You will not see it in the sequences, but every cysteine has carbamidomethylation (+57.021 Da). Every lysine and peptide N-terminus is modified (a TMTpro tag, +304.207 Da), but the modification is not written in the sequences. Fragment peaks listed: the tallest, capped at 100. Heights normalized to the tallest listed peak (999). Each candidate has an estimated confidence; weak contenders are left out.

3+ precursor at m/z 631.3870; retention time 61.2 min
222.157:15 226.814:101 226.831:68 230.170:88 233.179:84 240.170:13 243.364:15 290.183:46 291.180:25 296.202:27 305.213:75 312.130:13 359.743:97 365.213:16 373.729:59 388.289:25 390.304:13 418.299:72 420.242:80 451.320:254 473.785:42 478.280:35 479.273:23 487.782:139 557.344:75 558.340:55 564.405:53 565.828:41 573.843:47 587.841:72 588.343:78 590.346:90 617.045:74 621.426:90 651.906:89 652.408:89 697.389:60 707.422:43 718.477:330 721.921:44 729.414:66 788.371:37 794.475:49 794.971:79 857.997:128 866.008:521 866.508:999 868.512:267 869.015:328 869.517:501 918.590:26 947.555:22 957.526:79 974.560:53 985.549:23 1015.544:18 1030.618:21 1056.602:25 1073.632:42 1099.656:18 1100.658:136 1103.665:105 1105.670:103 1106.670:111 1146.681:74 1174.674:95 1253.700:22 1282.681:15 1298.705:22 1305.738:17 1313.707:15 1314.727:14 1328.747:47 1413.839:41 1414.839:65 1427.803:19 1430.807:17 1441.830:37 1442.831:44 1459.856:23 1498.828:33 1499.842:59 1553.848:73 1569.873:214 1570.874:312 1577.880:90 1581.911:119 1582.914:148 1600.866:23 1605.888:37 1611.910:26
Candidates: {"LGDRVEVTPGLK": 0.99}
PTMs: only the fixed ones
Chemical formula: C72[13C]14H148N18[15N]4O24
Theoretical neutral mass: 1891.1388 Da
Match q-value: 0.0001
Residues whose order the peaks leave open: G2-D3, V5-E6
Fragment annotation: cleaved tag (305.213); y4^2+ (359.743); b4-NH3^2+ (365.213); b4^2+ (373.729); a1 (390.304); b1 (418.299); y1 (451.320); b6-NH3^2+ (479.273); b6^2+ (487.782); y2 (564.405); b8^2+ (587.841); b8^2+ isotope (588.343); b3 (590.346); y3 (621.426); y9^2+ (651.906); y9^2+ isotope (652.408); y4 (718.477); b4-NH3 (729.414); y6 (918.590); b6-NH3 (957.526); b6 (974.560); y7-NH3 (1030.618); b7-NH3 (1056.602); b7 (1073.632); a8 (1146.681); b8 (1174.674); b10 (1328.747); a11 (1413.839); a11 isotope (1414.839); b11 (1441.830); b11 isotope (1442.831)

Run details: Enzymatic digestion was performed using trypsin. The instrument used was Orbitrap Fusion Lumos.